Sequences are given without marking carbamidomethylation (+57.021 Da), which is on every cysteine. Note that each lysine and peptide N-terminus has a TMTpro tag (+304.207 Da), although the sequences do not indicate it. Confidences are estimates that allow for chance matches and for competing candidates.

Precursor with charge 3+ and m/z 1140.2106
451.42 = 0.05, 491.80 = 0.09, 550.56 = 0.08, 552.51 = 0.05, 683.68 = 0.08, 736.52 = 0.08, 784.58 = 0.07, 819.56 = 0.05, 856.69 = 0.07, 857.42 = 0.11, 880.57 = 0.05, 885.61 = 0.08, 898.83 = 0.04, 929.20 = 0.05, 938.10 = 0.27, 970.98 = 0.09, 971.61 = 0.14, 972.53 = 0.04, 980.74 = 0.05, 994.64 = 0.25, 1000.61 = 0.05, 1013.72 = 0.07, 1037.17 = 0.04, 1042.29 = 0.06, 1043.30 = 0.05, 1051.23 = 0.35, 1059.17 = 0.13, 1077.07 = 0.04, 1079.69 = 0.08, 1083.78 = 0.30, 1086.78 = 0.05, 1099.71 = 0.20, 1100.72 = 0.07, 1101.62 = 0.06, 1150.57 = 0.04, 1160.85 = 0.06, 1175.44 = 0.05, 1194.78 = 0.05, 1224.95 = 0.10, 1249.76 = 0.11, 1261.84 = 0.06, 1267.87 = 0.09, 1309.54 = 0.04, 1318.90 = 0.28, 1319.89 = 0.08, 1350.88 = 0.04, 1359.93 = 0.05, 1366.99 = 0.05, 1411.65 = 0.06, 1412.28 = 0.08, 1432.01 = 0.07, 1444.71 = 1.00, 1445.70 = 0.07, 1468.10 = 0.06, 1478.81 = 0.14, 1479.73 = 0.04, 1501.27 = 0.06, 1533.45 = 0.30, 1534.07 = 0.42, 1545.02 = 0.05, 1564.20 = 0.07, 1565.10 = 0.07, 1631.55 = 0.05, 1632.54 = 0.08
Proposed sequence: VECYDYDNDGSHDLIGTFQTTMTK
Est. probability: 0.99
Calculated mass: 3417.5990 Da; Precursor mass error: +3.2 ppm; Matched intensity: 41%; Bond coverage: 16 of 23; Species: Homo sapiens; Residues the ladder does not order: V1-Y4, Y6-D7, N8-D9, G10-H12
Explained peaks:
451.42 → y1
552.51 → y2
683.68 → y3
784.58 → y4
885.61 → y5
1013.72 → y6
1160.85 → y7
1261.84 → y8
1318.90 → y9
1432.01 → y10
1545.02 → y11
970.98 → y15 2+
1224.95 → y19 2+
856.69 → b4
971.61 → b5
1249.76 → b7
1478.81 → b9
880.57 → b12 2+
938.10 → b13 2+
994.64 → b14 2+
1051.23 → b15 2+
1079.69 → b16 2+
1267.87 → b19 2+
1194.78 → b18-H2O 2+
972.53 → b5 iso1
1319.89 → y9 iso1
1479.73 → b9 iso1

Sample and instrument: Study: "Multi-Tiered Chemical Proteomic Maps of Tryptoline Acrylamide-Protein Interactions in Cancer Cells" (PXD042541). The origin of the sample is Homo sapiens. Sample details: strain: Ramos; material: cells. Proteins were subjected to digestion with trypsin. The spectra were recorded with CID fragmentation. Fragments were measured at unit resolution, so match them within 0.5 m/z.